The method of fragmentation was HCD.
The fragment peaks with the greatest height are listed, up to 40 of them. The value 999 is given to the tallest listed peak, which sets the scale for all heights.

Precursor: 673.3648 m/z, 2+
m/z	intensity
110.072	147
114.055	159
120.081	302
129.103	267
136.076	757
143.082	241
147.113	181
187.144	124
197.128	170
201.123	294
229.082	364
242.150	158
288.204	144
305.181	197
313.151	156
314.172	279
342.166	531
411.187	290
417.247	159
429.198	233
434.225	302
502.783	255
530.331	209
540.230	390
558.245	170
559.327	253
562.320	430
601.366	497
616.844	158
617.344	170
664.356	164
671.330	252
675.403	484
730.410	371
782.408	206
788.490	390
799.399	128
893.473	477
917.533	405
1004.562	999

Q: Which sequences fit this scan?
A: (ac)-ADLSELLKEGTK - 99%

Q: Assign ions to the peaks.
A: 114.055 is b1 | 129.103 is y1-H2O | 147.113 is y1 | 201.123 is int. LS | 229.082 is b2 | 305.181 is y3 | 314.172 is a3 | 342.166 is b3 | 411.187 is b4-H2O | 429.198 is b4 | 434.225 is y4 | 502.783 is y9^2+ | 540.230 is b5-H2O | 558.245 is b5 | 559.327 is y10^2+ | 562.320 is y5 | 616.844 is y11^2+ | 617.344 is y11^2+ iso1 | 664.356 is precursor-H2O^2+ | 671.330 is b6 | 675.403 is y6 | 788.490 is y7 | 917.533 is y8 | 1004.562 is y9

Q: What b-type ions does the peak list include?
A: b1, b2, b3, b4, b5 and b6.

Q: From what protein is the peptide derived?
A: Heme oxygenase 2 (HMOX2, P30519), residues 31 to 42.